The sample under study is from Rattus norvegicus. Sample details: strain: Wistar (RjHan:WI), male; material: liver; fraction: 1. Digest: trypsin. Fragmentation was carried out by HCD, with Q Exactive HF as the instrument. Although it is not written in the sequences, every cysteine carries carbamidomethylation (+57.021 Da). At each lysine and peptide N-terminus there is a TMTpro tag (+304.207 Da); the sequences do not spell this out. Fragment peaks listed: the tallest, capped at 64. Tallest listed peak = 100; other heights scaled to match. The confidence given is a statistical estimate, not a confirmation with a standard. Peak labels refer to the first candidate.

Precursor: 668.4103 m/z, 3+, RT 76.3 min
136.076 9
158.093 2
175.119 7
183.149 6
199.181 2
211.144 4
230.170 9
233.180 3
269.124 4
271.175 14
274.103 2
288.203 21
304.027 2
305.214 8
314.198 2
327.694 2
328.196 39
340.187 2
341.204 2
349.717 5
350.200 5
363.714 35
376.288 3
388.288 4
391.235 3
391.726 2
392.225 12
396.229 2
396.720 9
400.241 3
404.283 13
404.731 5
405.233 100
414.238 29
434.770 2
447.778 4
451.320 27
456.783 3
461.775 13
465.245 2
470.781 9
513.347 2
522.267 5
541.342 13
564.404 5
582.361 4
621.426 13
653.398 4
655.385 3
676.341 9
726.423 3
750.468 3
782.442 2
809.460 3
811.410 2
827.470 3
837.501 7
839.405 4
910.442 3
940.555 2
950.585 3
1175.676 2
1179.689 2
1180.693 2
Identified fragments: 451.320 y1; 564.404 y2; 621.426 y3; 750.468 y4; 837.501 y5; 950.585 y6; 404.283 b1; 541.342 b2; 271.175 b2²⁺; 655.385 b3; 328.196 b3²⁺; 726.423 b4; 363.714 b4²⁺; 827.470 b5; 414.238 b5²⁺; 940.555 b6; 470.781 b6²⁺; 809.460 b5-H2O; 405.233 b5-H2O²⁺; 461.775 b6-H2O²⁺; 376.288 a1; 513.347 a2; 274.103 int SEG; 305.214 whole tag
Proposed peptide: VHNATLILSEGLK
Estimated probability: 99%
Mods: only the fixed ones | Error: +0.9 ppm | Bond coverage: 12 of 12 | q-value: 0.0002 | Precursor neutral mass: 2002.209 Da